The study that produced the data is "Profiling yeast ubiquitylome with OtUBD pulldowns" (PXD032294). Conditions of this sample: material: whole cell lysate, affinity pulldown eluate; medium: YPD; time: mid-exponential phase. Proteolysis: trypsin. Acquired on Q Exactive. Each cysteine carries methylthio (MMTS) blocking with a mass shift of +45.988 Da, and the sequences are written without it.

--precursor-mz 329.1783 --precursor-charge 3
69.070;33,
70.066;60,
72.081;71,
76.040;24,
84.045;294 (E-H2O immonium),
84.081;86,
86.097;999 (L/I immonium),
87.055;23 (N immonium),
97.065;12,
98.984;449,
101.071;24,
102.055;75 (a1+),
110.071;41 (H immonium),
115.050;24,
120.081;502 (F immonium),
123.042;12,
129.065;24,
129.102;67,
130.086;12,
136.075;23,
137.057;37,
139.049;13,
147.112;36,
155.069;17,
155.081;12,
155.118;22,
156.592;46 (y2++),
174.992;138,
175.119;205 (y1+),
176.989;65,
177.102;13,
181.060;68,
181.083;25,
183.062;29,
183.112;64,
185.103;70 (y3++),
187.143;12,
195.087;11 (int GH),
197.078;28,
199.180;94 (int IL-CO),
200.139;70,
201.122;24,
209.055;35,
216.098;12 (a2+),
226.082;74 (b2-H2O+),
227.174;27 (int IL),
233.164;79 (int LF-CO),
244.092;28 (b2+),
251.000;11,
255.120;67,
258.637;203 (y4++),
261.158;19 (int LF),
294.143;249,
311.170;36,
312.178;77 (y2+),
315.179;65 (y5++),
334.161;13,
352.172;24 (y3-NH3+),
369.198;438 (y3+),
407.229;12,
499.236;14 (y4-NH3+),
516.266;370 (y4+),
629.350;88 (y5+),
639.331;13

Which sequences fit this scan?
ENILFGHR
Estimated confidence: near certain

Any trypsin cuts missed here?
None.

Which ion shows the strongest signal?
Ion L/I immonium is the peak at m/z 86.097: the immonium ion of leucine or isoleucine.

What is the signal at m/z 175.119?
m/z 175.119 is y1+: the last residue (R), charge 1+.

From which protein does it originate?
Metal resistance protein YCF1 (YCF1, P39109), residues 709 to 716.